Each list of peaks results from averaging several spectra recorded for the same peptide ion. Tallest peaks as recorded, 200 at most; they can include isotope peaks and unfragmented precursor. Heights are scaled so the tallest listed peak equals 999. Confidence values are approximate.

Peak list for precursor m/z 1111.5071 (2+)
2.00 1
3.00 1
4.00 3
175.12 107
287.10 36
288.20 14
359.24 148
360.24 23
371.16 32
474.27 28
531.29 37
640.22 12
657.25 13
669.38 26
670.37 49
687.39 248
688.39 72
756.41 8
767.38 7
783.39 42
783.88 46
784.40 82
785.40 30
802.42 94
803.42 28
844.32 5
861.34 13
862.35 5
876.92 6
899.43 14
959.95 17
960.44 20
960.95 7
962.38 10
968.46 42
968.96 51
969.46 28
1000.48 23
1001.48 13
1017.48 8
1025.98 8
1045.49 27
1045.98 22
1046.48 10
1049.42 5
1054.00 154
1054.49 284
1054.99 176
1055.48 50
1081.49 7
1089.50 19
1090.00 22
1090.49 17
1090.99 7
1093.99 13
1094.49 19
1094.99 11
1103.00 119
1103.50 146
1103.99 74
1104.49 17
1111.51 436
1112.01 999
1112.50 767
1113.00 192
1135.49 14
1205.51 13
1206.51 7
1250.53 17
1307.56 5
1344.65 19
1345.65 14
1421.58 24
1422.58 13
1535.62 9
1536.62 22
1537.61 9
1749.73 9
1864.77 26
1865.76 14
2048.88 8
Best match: N[Deamidated]GNPSGEGFTSGVTNN[Deamidated]GRDALR (good); alternatively NGN[Deamidated]PSGEGFTSGVTNN[Deamidated]GRDALR (speculative)
Chemical formula: C89H140N30O37
Intensity explained: 93%
Protein match: Outer membrane porin C (ompC, P06996)
Position in protein: 174-195
Taxon: Escherichia coli
Order not fixed by the main ion series: G2-N3, P4-E7, G8-F9, G12-V13, T14-N15, G17-R18
Fragment annotation for the leading candidate: 1112.01 precursor²⁺ iso1, 1112.50 precursor²⁺ iso2, 1111.51 precursor²⁺, 1054.49 y21²⁺ iso1, 687.39 y6, 1113.00 precursor²⁺ iso3, 1054.99 y21²⁺ iso2, 1054.00 y21²⁺, 359.24 y3, 1103.50 precursor-NH3²⁺ iso1, 1103.00 precursor-NH3²⁺, 175.12 y1, 802.42 y7, 784.40 y7-H2O, 1103.99 precursor-NH3²⁺ iso2, 688.39 y6 iso1, 968.96 y19²⁺ iso1, 1055.48 y21²⁺ iso3, 670.37 y6-NH3, 783.88 y15²⁺ iso1, 783.39 y15²⁺, 968.46 y19²⁺, 287.10 b3, 371.16 int PSGE, 785.40 y7-H2O iso1, 474.27 y4, 969.46 y19²⁺ iso2, 803.42 y7 iso1, 1045.49 y21-NH3²⁺, 669.38 y6-H2O, 360.24 y3 iso1, 1000.48 y9-NH3, 1045.98 y21-NH3²⁺ iso1, 960.44 y19-NH3²⁺ iso1, 1344.65 y13-NH3, 1104.49 precursor-NH3²⁺ iso3, 959.95 y19-NH3²⁺, 899.43 y8-NH3, 1345.65 y13-NH3 iso1, 288.20 y2, 1205.51 b13, 1001.48 y9-NH3 iso1, 657.25 b7, 861.34 b9, 640.22 b7-NH3, 1046.48 y21-NH3²⁺ iso2, 962.38 b10, 1535.62 b16, 1206.51 b13 iso1, 960.95 y19-NH3²⁺ iso2, 862.35 b9 iso1, 1049.42 b11

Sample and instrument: Origin (species): Escherichia coli. Acquired with HCD fragmentation.